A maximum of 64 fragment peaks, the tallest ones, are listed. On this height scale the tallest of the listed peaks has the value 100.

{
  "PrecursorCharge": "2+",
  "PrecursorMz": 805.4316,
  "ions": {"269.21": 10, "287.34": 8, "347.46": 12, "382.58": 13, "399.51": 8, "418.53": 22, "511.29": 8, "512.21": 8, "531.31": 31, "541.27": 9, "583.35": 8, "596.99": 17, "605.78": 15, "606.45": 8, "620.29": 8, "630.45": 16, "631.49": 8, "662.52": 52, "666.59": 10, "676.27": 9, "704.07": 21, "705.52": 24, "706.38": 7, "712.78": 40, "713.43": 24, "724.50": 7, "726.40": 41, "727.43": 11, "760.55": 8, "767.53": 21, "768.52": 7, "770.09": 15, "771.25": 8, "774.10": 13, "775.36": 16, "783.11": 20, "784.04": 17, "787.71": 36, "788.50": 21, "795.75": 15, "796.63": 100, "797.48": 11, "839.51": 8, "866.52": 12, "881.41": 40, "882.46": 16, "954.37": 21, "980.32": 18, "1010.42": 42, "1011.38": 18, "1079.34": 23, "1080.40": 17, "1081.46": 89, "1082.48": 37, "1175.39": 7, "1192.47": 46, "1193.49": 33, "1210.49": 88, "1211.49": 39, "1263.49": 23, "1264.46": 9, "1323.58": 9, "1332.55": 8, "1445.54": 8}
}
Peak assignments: 512.21 [b(5)-NH3]; 531.31 [y(5)]; 541.27 [y(10)++]; 583.35 [b(6)-NH3]; 605.78 [y(11)++]; 662.52 [y(12)++]; 712.78 [y(13)++]; 796.63 [precursor-H2O++]; 881.41 [y(8)]; 882.46 [y(8) iso1]; 980.32 [b(9)]; 1010.42 [y(9)]; 1011.38 [y(9) iso1]; 1079.34 [b(10)]; 1080.40 [b(10) iso1]; 1081.46 [y(10)]; 1082.48 [y(10) iso1]; 1175.39 [b(11)-NH3]; 1192.47 [b(11)]; 1193.49 [b(11) iso1]; 1210.49 [y(11)]; 1211.49 [y(11) iso1]; 1263.49 [b(12)]; 1264.46 [b(12) iso1]; 1323.58 [y(12)]; 1332.55 [b(13)-H2O]; 1445.54 [b(14)-H2O]
Proposed sequence: ANTIEAENHVIASLK
Reliability: 99%
Chemical formula: C69H116N20O24; Calculated monoisotopic mass: 1608.8471 Da; Error: +0.9 ppm; Intensity explained: 61%; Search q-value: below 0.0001; Precursor neutral mass: 1608.849 Da; Residues whose order the peaks leave open: A1-N2, N8-H9, S13-K15

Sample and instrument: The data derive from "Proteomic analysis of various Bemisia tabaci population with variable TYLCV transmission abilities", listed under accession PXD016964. The sample was taken from Bemisia tabaci. Sample details: material: whole adult insects; medium: cotton seedlings. Digestion was done with trypsin. Acquisition instrument: LTQ Orbitrap Velos. Fragments were measured at unit resolution, so match them within 0.5 m/z.